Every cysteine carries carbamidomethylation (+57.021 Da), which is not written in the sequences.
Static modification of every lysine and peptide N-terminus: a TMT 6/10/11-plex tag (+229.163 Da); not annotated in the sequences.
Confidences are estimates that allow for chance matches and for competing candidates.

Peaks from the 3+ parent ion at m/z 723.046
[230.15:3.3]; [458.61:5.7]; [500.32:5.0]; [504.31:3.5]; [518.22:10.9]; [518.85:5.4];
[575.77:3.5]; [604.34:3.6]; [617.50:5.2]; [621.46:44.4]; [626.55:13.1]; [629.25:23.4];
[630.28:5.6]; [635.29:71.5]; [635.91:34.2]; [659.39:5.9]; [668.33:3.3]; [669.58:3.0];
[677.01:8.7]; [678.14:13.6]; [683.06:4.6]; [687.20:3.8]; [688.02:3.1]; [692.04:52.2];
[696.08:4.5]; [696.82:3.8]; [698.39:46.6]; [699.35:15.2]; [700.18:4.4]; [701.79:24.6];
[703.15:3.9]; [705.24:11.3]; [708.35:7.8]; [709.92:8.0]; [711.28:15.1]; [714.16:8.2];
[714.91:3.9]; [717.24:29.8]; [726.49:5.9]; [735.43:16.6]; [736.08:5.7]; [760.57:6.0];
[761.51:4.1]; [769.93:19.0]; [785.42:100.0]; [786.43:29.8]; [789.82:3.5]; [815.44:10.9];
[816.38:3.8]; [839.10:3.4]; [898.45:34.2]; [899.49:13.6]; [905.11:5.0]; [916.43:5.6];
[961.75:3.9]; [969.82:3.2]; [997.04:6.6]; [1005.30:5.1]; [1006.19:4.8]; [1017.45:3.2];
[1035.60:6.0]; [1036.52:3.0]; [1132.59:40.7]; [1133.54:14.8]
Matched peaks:
- 698.39: y7
- 785.42: y8
- 1035.60: y10
- 518.22: y10++
- 575.77: y11++
- 677.01: y13++
- 769.93: y15++
- 629.25: b4
- 815.44: b6
- 916.43: b7
- 1017.45: b8
- 1132.59: b9
- 635.29: b10++
- 692.04: b11++
- 735.43: b12++
- 905.11: b16++
- 997.04: b18++
- 626.55: y12++ or b10-H2O++
- 898.45: y9 or b7-H2O
- 717.24: p-H2O+++
- 630.28: b4 M+1
- 786.43: y8 M+1
- 816.38: b6 M+1
- 1036.52: y10 M+1
- 1133.54: b9 M+1
Sequence: NLGDSVTTDHISPAGNIAR, probability 99%
PTMs: only the fixed ones; Chemical formula: C88[13C]4H152N27[15N]O32; Monoisotopic mass: 2166.1232 Da; Cleavages seen: 10 of 18; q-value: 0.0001; Organism: Rattus norvegicus; Peptide ends: one end was not made by the enzyme; Order not shown by the fragments: N1-D4, S5-V6, P13-N16, I17-A18

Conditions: Sample origin: Rattus norvegicus. The sample: strain: Han Wistar (RjHan:WI); time: 12 weeks on diet; diet: CDAA and CSAA animals mixed in one TMT plex. Peptides were generated by digestion with trypsin. MS instrument: Orbitrap Fusion Lumos | fragmentation: CID. Expect fragment mass errors of up to 0.5 m/z.